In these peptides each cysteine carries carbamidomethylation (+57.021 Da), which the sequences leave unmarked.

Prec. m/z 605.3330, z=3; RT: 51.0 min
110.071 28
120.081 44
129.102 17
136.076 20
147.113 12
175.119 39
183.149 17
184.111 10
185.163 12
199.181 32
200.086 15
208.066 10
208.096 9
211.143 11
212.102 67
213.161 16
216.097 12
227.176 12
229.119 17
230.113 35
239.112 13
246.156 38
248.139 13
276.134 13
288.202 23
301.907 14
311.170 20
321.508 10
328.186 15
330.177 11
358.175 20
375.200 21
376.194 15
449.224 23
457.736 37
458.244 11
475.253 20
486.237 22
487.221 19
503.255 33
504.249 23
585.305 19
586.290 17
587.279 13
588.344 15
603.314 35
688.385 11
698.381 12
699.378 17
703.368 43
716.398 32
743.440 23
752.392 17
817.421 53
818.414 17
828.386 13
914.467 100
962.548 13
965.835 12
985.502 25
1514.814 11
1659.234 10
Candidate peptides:
1. QFVEVIIAPNVTQEAR: 99%
Chemical formula: C81H132N22O25 | Matched intensity: 71% | Cleavages seen: 12 of 15 | Measured neutral mass: 1812.977 Da
Explained peaks: y1 175.12, y2 246.16, y4 503.26, y6 703.37, y7 817.42, y8 914.47, y8^2 457.74, y9 985.50, b2 276.13, b3 375.20, b4 504.25, b5 603.31, b6 716.40, y5-NH3 587.28, y8-NH3^2 449.22, b3-NH3 358.18, b4-H2O 486.24, b4-NH3 487.22, b5-H2O 585.31, b5-NH3 586.29, b6-H2O 698.38, b6-NH3 699.38, a2 248.14, internal-VI-CO 185.16, internal-II-CO 199.18, internal-PN 212.10, internal-VI 213.16, internal-II 227.18, internal-VE 229.12, internal-TQ 230.11, internal-PNV 311.17, internal-VEV 328.19, internal-FVEV 475.25, immonium F 120.08

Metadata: Digestion of the proteins employed trypsin. Note that the data were acquired on Q Exactive with HCD fragmentation.